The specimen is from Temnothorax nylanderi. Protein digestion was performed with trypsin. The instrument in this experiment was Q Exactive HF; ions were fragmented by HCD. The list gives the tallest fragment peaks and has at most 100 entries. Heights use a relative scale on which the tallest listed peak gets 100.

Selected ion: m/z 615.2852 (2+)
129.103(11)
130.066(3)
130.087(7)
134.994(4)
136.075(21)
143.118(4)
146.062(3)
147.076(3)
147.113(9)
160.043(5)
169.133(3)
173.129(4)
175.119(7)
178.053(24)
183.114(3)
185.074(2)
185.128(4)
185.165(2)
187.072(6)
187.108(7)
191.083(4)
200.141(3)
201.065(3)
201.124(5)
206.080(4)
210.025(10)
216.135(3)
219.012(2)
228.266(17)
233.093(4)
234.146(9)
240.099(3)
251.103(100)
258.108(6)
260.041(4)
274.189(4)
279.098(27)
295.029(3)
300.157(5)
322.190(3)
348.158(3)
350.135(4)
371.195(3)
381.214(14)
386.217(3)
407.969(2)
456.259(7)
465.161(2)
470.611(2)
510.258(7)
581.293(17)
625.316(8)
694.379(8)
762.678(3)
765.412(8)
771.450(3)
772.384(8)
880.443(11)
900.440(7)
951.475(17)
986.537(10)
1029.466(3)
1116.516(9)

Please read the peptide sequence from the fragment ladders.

Precursor m/z 615.2852, charge 2+, neutral mass 1228.556 Da.

y series, read from the C-terminus, beginning at water plus a proton (19.018):
y1 147.113: +128.095 = K
y2 234.146: +87.033 = S
y3 381.214: +147.068 = F
y4 510.258: +129.044 = E
y5 581.293: +71.035 = A
y6 694.379: +113.086 = L/I
y7 765.412: +71.033 = A
y8 880.443: +115.031 = D
y9 951.475: +71.032 = A
MH+ minus the last y ion: 278.09 = tentatively D + Y, or M + M(+15.99), order unknown

b ions, from the N-terminus, starting at a proton (1.007):
b2 279.098: +278.091 = tentatively D + Y, or F + M, or M + M(+15.99), order unknown
b3 350.135: +71.037 = A
b4 465.161: +115.026 = D

These singly charged ions give only part of the sequence: [278.091]ADALAEFSK. I and L are not distinguished.

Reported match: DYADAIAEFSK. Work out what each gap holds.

Gap 278.091 -> DY (278.090)
Its calculated mass is 1228.561 Da, and the precursor gives 1228.556.

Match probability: 90%
Identified fragments:
y1-H2O: 129.10
y1-NH3: 130.09
imm(Y): 136.08
y1: 147.11
internal AI: 185.13
internal AD: 187.07
y2-H2O: 216.14
y2: 234.15
a2: 251.10
internal ADA: 258.11
b2: 279.10
internal DAI: 300.16
internal AEF: 348.16
b3: 350.14
internal ADAI: 371.20
y3: 381.21
b4: 465.16
y4: 510.26
y5: 581.29
y6: 694.38
y7: 765.41
y8: 880.44
y9: 951.48